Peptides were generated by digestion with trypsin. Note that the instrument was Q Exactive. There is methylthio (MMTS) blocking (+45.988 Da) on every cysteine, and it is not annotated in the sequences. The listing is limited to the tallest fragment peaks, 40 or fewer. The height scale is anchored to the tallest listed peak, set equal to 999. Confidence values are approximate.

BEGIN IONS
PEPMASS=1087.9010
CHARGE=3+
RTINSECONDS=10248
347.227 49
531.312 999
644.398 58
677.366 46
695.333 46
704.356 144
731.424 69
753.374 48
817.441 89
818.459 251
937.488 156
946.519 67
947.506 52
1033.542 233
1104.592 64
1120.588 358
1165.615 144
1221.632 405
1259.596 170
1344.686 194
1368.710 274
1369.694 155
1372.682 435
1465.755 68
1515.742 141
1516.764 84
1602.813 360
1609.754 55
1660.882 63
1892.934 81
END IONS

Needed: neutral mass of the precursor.
Neutral mass: 3260.681 Da; formula: (m/z − 1.00728) × 3.

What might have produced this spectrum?
LKGEEFITSVSQNLISFFTSSQSSLPSSLK 0.99

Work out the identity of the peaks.
  531.312 y5
  1221.632 y12
  1602.813 y15
  1120.588 y11
  1368.710 y13
  818.459 y8
  1033.542 y10
  1344.686 y25-NH3 2+
  704.356 b6
  1515.742 y14
  817.441 b7
  731.424 y7
  946.519 y9
  1104.592 b10
  644.398 y6
  947.506 b17 2+
  347.227 y3

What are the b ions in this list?
b6, b7, b10 and b17.

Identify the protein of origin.
Exocyst complex component SEC5 (SEC5, P89102), residues 537 to 566.

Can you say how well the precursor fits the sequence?
Error in ppm: -0.1 (calculated m/z 1087.9012).

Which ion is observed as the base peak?
You are looking at y5 at m/z 531.312, which corresponds to the last 5 residues (PSSLK), charge 1+.